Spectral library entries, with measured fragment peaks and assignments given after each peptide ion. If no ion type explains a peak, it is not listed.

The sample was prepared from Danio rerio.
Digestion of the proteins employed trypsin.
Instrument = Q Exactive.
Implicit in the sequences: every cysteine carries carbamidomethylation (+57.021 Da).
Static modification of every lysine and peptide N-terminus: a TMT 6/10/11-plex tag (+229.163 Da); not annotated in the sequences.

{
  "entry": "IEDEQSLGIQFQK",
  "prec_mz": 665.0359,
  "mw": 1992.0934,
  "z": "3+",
  "peaks": [[120.082,0.13,"F immonium"],[230.171,1.00,"tag ion"],[343.255,0.13,"b1+"],[376.276,0.57,"y1+"],[487.308,0.12,"y2-NH3+"],[504.334,0.44,"y2+"],[587.324,0.52,"b3+"],[651.406,0.58,"y3+"],[688.370,0.15,"a4+"],[716.368,0.51,"b4+"],[762.439,0.11,"y4-NH3+"],[844.422,0.17,"b5+"],[913.444,0.14,"b6-H2O+"],[931.461,0.13,"b6+"]]
}
Confidence in the match: 0.99

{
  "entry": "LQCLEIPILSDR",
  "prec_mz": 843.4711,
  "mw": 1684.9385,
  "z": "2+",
  "peaks": [[112.087,0.08,"R-NH3 immonium"],[158.093,0.10,"y1-NH3+"],[175.119,0.69,"y1+"],[183.150,0.19,"IP-CO internal"],[211.144,0.22,"IP internal"],[230.170,0.91,"tag ion"],[243.134,0.04,"LE internal"],[273.119,0.08,"y2-NH3+"],[290.146,0.03,"y2+"],[315.259,0.32,"a1+"],[324.229,0.10,"IPI internal"],[343.255,0.34,"b1+"],[360.153,0.08,"y3-NH3+"],[377.178,0.05,"y3+"],[402.180,0.03,"QCL internal"],[403.165,0.13,"CLE internal"],[411.260,0.03,"PILS internal"],[443.316,0.03,"a2+"],[471.313,0.31,"b2+"],[473.234,0.15,"y4-NH3+"],[490.261,0.07,"y4+"],[526.288,0.04,"PILSD internal"],[531.224,0.03,"QCLE internal"],[603.347,0.19,"y5+"],[631.345,0.27,"b3+"],[683.374,0.10,"y6-NH3+"],[700.399,0.42,"y6+"],[716.433,0.05,"a4+"],[744.427,0.21,"b4+"],[813.484,0.29,"y7+"],[834.971,0.04,"precursor-NH3++"],[845.477,0.14,"a5+"],[873.471,1.00,"b5+"],[942.533,0.05,"y8+"],[958.558,0.04,"a6+"],[986.555,0.41,"b6+"],[1055.605,0.05,"y9+"],[1196.697,0.04,"b8+"],[1215.648,0.17,"y10+"],[1326.676,0.12,"y11-NH3+"],[1343.694,0.20,"y11+"]]
}
Confidence in the match: 0.99